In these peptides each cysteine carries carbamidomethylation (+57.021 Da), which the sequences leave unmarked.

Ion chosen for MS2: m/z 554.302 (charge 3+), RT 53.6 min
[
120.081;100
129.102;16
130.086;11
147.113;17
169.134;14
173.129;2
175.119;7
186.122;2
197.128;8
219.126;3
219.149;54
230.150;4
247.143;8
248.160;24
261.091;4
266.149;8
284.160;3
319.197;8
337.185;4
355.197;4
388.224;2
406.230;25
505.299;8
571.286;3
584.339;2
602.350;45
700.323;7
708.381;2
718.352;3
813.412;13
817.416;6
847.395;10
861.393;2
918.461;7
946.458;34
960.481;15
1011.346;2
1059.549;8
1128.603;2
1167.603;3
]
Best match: VFGERIDEIPVSATK (prob. 99%)
Modifications: none; Calculated monoisotopic mass: 1659.8832 Da; Intensity explained: 83%; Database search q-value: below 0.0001; Precursor neutral mass: 1659.884 Da
Fragment assignments:
120.081 imm. F
129.102 y1-H2O+
130.086 y1-NH3+
147.113 y1+
169.134 int(PV-CO)
197.128 int(PV)
219.149 a2+
230.150 y2-H2O+
247.143 b2+
248.160 y2+
266.149 int(PVS-H2O)
284.160 int(PVS)
319.197 y3+
355.197 int(PVSA)
388.224 y4-H2O+
406.230 y4+
505.299 y5+
584.339 y6-H2O+
602.350 y6+
817.416 b7+
918.461 a8+
946.458 b8+
1059.549 b9+

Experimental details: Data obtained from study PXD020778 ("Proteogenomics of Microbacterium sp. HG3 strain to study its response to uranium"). The material is from Microbacterium sp. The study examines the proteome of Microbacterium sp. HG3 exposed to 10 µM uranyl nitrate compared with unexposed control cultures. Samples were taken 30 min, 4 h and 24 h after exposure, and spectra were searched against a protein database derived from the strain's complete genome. Experimental condition: strain: HG3. The peptides result from digestion with trypsin. The instrument used was Q Exactive HF.